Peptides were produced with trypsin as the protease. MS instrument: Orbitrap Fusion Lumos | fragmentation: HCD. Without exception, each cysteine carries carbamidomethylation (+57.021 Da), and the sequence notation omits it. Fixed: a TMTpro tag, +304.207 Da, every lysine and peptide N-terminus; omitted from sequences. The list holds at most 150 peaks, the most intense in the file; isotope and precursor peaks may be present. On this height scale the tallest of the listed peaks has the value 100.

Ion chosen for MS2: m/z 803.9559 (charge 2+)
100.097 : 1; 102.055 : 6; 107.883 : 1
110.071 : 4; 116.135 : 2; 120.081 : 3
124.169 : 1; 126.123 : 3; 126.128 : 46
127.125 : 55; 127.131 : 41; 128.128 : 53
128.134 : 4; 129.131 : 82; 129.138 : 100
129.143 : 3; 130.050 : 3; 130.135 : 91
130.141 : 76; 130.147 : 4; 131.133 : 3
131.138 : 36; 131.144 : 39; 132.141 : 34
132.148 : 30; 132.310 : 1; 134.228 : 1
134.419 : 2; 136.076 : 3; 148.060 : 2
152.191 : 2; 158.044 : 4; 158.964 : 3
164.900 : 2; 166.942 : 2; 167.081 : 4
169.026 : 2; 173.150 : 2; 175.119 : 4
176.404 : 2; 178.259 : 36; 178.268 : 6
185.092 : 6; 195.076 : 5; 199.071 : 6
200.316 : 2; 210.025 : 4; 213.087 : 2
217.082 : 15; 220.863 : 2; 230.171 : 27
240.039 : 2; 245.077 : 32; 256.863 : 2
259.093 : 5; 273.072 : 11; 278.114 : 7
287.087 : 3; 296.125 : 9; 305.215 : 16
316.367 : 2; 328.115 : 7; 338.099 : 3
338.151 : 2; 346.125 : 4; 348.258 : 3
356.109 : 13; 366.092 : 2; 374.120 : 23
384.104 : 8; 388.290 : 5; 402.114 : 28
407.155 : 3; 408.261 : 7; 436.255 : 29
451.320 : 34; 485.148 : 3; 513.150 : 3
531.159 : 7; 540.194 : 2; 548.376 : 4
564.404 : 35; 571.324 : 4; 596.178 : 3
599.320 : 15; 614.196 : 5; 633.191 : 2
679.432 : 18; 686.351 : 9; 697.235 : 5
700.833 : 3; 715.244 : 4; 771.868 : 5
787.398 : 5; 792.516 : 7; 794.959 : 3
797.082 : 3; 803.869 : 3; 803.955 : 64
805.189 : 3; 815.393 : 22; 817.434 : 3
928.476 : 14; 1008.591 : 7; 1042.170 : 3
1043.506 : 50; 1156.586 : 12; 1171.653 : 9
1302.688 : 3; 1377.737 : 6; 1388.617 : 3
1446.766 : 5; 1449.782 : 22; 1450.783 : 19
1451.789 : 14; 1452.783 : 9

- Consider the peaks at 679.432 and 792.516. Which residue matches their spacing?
  A residue mass of 113.084, that of leucine or isoleucine (L/I), matches the observed gap of 113.084.

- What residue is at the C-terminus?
  Residue: lysine (K).

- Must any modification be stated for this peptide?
  None.

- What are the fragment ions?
  y1+ at 451.320; y2+ at 564.404; y3+ at 679.432; y4+ at 792.516; y6+ at 1008.591; y7+ at 1171.653; b1+ at 436.255; b2+ at 599.320; b3+ at 686.351; b4+ at 815.393; b5+ at 928.476; b6+ at 1043.506; b7+ at 1156.586; a1+ at 408.261; a2+ at 571.324; a4+ at 787.398; precursor++ at 803.955; Imm-E at 102.055; Imm-Y at 136.076; tag ion at 305.215; tag reporter at 126.123; tag reporter at 126.128; tag reporter at 127.125; tag reporter at 127.131; tag reporter at 128.128; tag reporter at 128.134; tag reporter at 129.131; tag reporter at 129.138; tag reporter at 129.143; tag reporter at 130.135; tag reporter at 130.141; tag reporter at 130.147; tag reporter at 131.133; tag reporter at 131.138; tag reporter at 131.144; tag reporter at 132.141; tag reporter at 132.148

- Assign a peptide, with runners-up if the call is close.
  MYSEIDIK [confident]

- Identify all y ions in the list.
  y1, y2, y3, y4, y6 and y7.

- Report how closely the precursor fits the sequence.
  Expected m/z 803.9539; deviation +2.4 ppm.

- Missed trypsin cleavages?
  None were missed.